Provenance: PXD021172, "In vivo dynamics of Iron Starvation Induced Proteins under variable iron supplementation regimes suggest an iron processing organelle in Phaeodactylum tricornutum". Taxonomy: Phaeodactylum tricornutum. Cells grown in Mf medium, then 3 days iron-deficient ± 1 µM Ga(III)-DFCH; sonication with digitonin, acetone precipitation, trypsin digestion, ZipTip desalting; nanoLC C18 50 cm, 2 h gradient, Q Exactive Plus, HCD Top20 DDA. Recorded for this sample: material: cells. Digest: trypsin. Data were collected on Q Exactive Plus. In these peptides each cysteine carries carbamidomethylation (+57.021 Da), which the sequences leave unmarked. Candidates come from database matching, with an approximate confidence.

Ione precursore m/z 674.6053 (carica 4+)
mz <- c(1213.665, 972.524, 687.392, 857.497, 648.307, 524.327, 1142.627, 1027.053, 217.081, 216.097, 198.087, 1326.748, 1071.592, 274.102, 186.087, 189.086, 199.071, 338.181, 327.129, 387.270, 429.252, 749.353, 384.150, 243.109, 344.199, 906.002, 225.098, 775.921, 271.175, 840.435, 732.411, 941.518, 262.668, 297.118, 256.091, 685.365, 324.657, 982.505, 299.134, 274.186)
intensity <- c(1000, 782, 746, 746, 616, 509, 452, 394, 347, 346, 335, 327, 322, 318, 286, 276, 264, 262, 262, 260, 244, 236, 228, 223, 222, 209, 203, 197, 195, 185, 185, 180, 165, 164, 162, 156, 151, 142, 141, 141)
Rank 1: GASEGAGLGNAFLSHIAAVDGIYHLVR
Reliability: 0.99
PTMs: none
Theoretical neutral mass: 2694.3878 Da
Precursor mass error: +1.6 ppm
Bond coverage: 16 of 26
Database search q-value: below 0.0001
Protein match: Obg-like ATPase homolog (PHATRDRAFT_23371, B7GBB5)
Taxon: Phaeodactylum tricornutum
Measured neutral mass: 2694.392 Da
Ion assignments: 274.19 y2; 387.27 y3; 524.33 y4; 262.67 y4(2+); 687.39 y5; 344.20 y5(2+); 857.50 y7; 429.25 y7(2+); 972.52 y8; 1071.59 y9; 1142.63 y10; 1213.67 y11; 1326.75 y12; 732.41 y13(2+); 775.92 y14(2+); 906.00 y16(2+); 941.52 y17(2+); 1027.05 y19(2+); 216.10 b3; 198.09 b3-H2O; 327.13 b4-H2O; 384.15 b5-H2O; 186.09 internal NA; 189.09 internal SE-CO; 199.07 internal SE-H2O; 217.08 internal SE; 225.10 internal SH; 243.11 internal GNA; 256.09 internal SEG-H2O; 274.10 internal SEG; 338.18 internal LSH